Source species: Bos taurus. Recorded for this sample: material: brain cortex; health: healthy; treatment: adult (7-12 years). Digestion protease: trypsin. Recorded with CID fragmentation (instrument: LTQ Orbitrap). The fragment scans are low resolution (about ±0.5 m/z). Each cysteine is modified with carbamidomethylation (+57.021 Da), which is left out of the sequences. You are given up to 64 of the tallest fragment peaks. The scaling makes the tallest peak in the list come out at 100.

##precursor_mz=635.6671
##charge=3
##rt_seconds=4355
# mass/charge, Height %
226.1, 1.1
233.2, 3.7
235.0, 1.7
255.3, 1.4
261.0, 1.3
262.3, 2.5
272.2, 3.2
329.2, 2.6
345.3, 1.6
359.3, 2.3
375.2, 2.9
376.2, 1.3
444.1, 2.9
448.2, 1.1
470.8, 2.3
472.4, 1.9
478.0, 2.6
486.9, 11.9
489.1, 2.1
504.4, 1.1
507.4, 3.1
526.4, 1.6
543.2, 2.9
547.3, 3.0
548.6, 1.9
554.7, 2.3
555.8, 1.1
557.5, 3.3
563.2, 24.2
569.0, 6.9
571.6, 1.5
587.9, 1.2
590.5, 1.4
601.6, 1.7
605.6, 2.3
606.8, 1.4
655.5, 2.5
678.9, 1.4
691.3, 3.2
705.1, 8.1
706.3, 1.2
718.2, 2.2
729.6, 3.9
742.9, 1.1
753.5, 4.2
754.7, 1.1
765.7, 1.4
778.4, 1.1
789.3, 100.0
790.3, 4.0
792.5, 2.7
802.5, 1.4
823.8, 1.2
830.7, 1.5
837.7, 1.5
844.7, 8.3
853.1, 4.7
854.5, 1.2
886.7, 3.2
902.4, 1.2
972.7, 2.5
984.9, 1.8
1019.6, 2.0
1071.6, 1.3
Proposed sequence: SLQPAPGRPDPELTSSPR
Certainty: 90%
PTMs: none; Molecular formula: C81H133N25O28; Calculated monoisotopic mass: 1903.9752 Da; Mass error: +2.2 ppm; Share of listed intensity explained: 54%; Cleavages seen: 7 of 17; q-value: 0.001; Residues whose order the peaks leave open: S1-L2, P4-A5, P6-P11, E12-L13, T14-S15, P17-R18
Ions assigned: {"y2": 272.2, "b3": 329.2, "y3": 359.3, "y5": 547.3, "y16-H2O(3+)": 563.2, "y13(2+)": 705.1, "y7": 789.3, "y7 iso1": 790.3, "y16(2+)": 853.1}